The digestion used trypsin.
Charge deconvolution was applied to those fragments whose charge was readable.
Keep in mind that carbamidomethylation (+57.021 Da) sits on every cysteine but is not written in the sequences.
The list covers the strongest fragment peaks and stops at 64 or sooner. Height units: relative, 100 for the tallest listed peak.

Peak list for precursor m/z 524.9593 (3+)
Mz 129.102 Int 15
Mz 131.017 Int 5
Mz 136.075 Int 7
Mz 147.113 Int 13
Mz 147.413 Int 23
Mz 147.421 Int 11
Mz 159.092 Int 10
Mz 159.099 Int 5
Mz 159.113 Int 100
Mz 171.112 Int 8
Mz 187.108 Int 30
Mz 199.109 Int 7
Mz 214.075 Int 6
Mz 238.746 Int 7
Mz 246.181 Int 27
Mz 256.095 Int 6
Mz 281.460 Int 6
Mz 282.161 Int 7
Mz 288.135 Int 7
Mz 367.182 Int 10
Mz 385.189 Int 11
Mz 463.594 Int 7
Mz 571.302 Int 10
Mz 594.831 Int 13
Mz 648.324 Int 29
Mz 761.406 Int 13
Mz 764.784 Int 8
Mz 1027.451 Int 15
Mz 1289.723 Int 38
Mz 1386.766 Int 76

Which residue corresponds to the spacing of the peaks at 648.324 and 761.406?
The separation is 113.082, consistent with leucine or isoleucine (L/I) at residue mass 113.084.

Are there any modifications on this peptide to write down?
Nope.

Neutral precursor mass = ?
1571.856 Da, the result of (m/z minus 1.00728) times 3.

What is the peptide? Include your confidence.
SVPTWLKLTADDVK (very high)

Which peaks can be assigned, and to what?
129.10 [y1-H2O], 147.11 [y1], 159.09 [Imm-W], 159.11 [a2], 171.11 [internal-PT-CO], 187.11 [b2], 199.11 [internal-PT], 246.18 [y2], 288.14 [internal-TW], 385.19 [internal-PTW], 594.83 [y10++], 648.32 [y6], 761.41 [y7], 1289.72 [y11], 1386.77 [y12]